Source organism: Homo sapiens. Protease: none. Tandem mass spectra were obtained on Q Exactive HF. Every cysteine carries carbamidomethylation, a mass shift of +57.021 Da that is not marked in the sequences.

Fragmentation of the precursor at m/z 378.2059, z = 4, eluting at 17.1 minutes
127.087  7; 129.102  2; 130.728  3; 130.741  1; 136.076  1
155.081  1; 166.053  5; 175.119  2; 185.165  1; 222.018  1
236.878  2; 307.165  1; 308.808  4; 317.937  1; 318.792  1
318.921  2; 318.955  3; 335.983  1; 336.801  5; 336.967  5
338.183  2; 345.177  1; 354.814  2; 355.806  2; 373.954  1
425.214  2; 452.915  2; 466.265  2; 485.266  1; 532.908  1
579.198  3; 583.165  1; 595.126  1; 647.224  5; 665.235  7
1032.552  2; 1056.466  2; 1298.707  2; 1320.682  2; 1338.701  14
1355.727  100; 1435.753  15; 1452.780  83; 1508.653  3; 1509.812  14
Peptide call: GPGARARYQKSYR
Confidence: confident, 99%
Formula: C65H104N24O18; Theoretical neutral mass: 1508.7960 Da; Precursor mass error: -1.0 ppm; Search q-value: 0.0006; From protein: Small ribosomal subunit protein uS9 (RPS16, P62249)
Ion assignments:
127.087  7 = a2; 129.102  2 = unassigned; 130.728  3 = unassigned; 130.741  1 = unassigned; 136.076  1 = imm(Y)
155.081  1 = b2; 166.053  5 = unassigned; 175.119  2 = y1; 185.165  1 = unassigned; 222.018  1 = unassigned
236.878  2 = unassigned; 307.165  1 = unassigned; 308.808  4 = unassigned; 317.937  1 = unassigned; 318.792  1 = unassigned
318.921  2 = unassigned; 318.955  3 = unassigned; 335.983  1 = unassigned; 336.801  5 = unassigned; 336.967  5 = unassigned
338.183  2 = y2; 345.177  1 = unassigned; 354.814  2 = unassigned; 355.806  2 = unassigned; 373.954  1 = unassigned
425.214  2 = y3; 452.915  2 = unassigned; 466.265  2 = unassigned; 485.266  1 = unassigned; 532.908  1 = unassigned
579.198  3 = unassigned; 583.165  1 = unassigned; 595.126  1 = unassigned; 647.224  5 = unassigned; 665.235  7 = unassigned
1032.552  2 = unassigned; 1056.466  2 = unassigned; 1298.707  2 = y10; 1320.682  2 = unassigned; 1338.701  14 = y11-NH3
1355.727  100 = y11; 1435.753  15 = y12-NH3; 1452.780  83 = y12; 1508.653  3 = unassigned; 1509.812  14 = prec